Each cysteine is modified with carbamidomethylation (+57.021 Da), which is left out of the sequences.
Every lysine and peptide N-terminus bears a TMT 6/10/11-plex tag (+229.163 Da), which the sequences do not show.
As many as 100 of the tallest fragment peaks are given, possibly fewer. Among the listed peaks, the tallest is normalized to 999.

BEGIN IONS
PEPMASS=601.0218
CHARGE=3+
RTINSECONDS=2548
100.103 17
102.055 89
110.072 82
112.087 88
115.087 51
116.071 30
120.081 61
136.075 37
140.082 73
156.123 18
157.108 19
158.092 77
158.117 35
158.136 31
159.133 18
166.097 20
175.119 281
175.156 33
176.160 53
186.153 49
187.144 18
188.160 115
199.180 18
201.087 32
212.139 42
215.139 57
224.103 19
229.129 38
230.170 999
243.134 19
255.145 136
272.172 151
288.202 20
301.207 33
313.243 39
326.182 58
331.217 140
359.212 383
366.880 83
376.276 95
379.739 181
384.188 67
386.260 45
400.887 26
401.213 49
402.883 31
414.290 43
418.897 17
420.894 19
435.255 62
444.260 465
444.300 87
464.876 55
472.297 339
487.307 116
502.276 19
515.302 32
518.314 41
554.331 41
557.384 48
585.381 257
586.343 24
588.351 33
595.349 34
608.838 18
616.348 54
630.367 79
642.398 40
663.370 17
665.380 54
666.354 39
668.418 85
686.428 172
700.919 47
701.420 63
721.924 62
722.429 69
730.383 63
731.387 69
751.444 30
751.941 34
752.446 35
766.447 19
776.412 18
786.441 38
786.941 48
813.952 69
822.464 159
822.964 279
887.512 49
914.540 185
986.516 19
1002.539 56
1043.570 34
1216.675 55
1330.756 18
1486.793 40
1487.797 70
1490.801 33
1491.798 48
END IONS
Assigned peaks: -
Candidates: none found

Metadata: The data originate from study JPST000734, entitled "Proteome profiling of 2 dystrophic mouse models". Sample source (organism): Mus musculus. Conditions of this sample: strain: C57BL/6 background; material: tibialis anterior muscle; health: mixed: healthy and Duchenne muscular dystrophy models; multiplexed genotypes: wild type, mdx, mdx52 (3 mice each); fraction: IEF fraction 57. The proteins underwent trypsin digestion. Fragmentation was carried out by HCD, with Q Exactive as the instrument.